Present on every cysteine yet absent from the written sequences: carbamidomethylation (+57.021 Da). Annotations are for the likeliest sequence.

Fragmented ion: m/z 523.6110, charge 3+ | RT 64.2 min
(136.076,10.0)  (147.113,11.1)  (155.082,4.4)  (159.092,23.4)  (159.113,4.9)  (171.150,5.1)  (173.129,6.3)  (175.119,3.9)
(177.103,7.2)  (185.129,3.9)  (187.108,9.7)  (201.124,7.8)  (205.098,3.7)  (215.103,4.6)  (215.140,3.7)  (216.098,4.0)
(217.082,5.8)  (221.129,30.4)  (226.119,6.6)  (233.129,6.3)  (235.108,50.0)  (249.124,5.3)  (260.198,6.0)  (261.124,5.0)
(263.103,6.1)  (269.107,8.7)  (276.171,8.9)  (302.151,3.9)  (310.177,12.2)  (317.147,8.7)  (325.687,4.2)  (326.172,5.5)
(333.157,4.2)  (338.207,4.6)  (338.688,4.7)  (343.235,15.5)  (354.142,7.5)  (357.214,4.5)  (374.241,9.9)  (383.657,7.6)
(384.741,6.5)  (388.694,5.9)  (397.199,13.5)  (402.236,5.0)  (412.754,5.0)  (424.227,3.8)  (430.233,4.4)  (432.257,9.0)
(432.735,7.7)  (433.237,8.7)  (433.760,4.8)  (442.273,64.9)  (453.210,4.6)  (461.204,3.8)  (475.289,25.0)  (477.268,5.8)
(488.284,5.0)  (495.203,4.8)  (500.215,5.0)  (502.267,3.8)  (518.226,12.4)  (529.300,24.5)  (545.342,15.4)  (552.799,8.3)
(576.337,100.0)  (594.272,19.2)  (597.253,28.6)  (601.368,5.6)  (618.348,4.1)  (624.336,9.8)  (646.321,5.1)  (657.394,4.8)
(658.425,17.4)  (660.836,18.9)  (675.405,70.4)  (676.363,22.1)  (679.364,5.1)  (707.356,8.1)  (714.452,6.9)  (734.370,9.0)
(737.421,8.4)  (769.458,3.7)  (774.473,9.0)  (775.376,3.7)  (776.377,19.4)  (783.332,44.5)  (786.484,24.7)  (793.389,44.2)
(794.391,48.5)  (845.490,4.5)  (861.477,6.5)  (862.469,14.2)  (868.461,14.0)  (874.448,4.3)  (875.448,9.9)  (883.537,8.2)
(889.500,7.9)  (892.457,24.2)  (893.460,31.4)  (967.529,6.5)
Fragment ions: 147.11 y1 | 343.24 y3 | 529.30 y5 | 676.36 y6 | 338.69 y6^2 | 862.47 y8 | 488.28 y9^2 | 269.11 b2 | 495.20 b4 | 594.27 b5 | 707.36 b6 | 794.39 b7 | 893.46 b8 | 776.38 b7-18 | 388.69 b7-18^2 | 875.45 b8-18 | 679.36 a6
Peptide: MHPEVISVFGEPVK
Certainty: 99%
Modifications: none
Chemical formula: C72H113N17O20S
Theoretical neutral mass: 1567.8069 Da
Error: +2.8 ppm
Matched intensity: 20%
Cleavages seen: 9 of 13
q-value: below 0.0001
Measured neutral mass: 1567.811 Da
Apparently also in the isolation window: FKGPFTDVVTTNLK (3+, m/z 522.96): 260.20 y2 | 276.17 b2 | 374.24 y3 | 475.29 y4 | 576.34 y5 | 675.41 y6 | 774.47 y7 | 793.39 b7 | 889.50 y8 | 892.46 b8

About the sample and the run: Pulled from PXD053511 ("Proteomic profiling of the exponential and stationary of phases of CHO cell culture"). The sample under study is from Cricetulus griseus. Conditions of this sample: strain: CHO-K1GS (non-antibody producing); material: cell pellet; medium: CD FortiCHO with 4 mM L-glutamine; treatment: cycloheximide before harvest; dose: 100 µg/ml for 5 min; time: 96 h (exponential phase). The peptides come from proteins digested with trypsin. The measurements used Orbitrap Eclipse as the mass spectrometer and HCD for fragmentation.